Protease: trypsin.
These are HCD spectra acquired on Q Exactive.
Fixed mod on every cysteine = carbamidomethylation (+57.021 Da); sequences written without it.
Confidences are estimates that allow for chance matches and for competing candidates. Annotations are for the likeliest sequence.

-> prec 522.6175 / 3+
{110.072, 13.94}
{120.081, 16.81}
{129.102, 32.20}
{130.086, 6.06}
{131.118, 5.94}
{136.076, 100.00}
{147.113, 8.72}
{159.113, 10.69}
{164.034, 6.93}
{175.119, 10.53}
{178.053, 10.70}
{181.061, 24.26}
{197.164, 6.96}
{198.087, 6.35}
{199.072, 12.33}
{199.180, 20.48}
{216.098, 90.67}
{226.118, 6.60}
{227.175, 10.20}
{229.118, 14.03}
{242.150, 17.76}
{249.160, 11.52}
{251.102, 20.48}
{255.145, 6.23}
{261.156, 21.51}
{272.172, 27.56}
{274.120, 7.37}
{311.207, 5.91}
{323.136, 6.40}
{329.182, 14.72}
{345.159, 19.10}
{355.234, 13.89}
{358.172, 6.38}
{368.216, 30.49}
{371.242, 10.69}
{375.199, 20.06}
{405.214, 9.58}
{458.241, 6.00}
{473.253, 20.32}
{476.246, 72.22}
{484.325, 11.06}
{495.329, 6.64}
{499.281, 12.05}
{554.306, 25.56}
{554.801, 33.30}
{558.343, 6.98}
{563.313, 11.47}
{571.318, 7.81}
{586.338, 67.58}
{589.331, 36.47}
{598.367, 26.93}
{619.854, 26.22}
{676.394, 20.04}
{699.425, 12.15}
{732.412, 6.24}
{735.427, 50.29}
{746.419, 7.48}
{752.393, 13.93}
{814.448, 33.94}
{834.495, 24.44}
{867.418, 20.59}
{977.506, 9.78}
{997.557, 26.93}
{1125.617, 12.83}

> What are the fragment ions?
147.113 (y1 +K), 261.156 (y2 +N), 375.199 (y3 +N), 476.246 (y4 +T), 589.331 (y5 +L), 752.393 (y6 +Y), 867.418 (y7 +D), 473.253 (b4), 586.338 (b5 +L), 699.425 (b6 +L), 814.448 (b7 +D), 977.506 (b8 +Y), 129.102 (y1-H2O), 130.086 (y1-NH3), 358.172 (y3-NH3), 571.318 (y5-H2O), 558.343 (a5), 329.182 (internal LTN), 345.159 (internal CLA), 458.241 (internal CLAL), 136.076 (Y immonium)

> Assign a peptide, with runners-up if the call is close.
KCLALLDYLTNNK
Reliability: 99%
Runners-up: n/a

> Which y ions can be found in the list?
y1, y2, y3, y4, y5, y6 and y7.

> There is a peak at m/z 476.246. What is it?
The ion y4 gives the peak at m/z 476.246; it corresponds to the last 4 residues (TNNK), charge 1+.

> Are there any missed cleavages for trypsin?
missed=1; after K1.